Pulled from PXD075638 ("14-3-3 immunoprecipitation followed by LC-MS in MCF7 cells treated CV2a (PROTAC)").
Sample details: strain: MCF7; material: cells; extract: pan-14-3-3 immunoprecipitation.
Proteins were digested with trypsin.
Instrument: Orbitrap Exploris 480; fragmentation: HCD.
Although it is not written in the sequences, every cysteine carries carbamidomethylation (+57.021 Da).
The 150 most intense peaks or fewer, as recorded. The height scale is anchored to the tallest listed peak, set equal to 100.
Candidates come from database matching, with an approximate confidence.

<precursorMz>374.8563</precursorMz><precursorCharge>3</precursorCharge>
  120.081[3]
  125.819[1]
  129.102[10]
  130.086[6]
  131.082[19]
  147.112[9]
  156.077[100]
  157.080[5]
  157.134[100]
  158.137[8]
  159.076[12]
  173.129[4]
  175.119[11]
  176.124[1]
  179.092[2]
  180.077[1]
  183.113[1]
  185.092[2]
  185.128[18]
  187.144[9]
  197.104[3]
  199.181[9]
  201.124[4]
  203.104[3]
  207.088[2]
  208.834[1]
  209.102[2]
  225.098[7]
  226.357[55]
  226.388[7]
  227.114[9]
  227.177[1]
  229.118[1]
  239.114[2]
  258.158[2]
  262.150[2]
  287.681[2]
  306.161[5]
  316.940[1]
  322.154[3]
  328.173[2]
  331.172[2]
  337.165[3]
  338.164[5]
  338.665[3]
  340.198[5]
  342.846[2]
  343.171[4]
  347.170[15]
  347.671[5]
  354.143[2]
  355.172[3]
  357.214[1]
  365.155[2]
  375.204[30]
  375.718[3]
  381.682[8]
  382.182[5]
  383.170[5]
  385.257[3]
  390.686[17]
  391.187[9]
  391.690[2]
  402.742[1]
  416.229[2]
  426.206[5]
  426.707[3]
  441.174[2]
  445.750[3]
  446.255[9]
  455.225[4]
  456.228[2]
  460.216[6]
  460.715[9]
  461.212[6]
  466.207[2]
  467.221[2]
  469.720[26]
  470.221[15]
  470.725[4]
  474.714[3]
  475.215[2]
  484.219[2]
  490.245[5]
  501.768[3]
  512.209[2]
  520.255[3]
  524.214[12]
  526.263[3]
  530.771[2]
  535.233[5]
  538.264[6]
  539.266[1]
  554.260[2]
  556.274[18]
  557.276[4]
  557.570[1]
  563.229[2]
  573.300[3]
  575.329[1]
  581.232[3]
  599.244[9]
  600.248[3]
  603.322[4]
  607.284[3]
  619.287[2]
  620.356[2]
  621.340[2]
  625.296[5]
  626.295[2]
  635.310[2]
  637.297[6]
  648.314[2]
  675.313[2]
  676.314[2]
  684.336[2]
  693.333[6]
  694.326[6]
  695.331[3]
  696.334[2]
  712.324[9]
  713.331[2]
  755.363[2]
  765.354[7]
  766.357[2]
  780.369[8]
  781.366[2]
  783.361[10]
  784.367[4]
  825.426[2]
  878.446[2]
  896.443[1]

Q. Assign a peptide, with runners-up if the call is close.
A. ALSASHTDLAH (prob. 99%)

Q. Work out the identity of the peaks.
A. y1 156.08, a2 157.13, y9^2+ 469.72, internal SA-28 131.08, y5 556.27, b2 185.13, y7^2+ 390.69, y6^2+ 347.17, y9^2+ isotope 470.22, internal SA 159.08, b8 783.36, y9-18^2+ 460.72, y2 227.11, y7^2+ isotope 391.19, a2 isotope 158.14, y7-18^2+ 381.68, y7 780.37, internal SH 225.10, b8-18 765.35, y5-18 538.26, y6 693.33, internal SASH 383.17, y8^2+ 426.21, y7-18^2+ isotope 382.18, y6^2+ isotope 347.67, y3 340.20, y1 isotope 157.08, y6-18^2+ 338.16, b8 isotope 784.37, internal LS-28 173.13, y4 455.23, y5 isotope 557.28, internal LS 201.12, y9^2+ 2nd isotope 470.73, y10^2+ 526.26, y6-18^2+ isotope 338.67, internal SH-28 197.10, y8^2+ isotope 426.71, y7 isotope 781.37, b8-18 isotope 766.36, y2-18 209.10, internal HT 239.11, y7^2+ 2nd isotope 391.69, internal HTD 354.14, internal SH-18 207.09, internal SHTD 441.17, b9-18 878.45, y4 isotope 456.23, b9 896.44, internal DL 229.12, y5-18 isotope 539.27, internal LS-18 183.11

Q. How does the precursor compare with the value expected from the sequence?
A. The error is +0.5 ppm, given a calculated m/z of 374.8561.

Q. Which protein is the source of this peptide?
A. Isoform J of Kinesin light chain 1 (KLC1, Q07866-4), residues 627 to 637; number of other genes with the same peptide: 2.

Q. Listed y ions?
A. y1, y2, y3, y4, y5, y6, y7, y8, y9 and y10.

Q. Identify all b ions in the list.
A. b2, b8 and b9.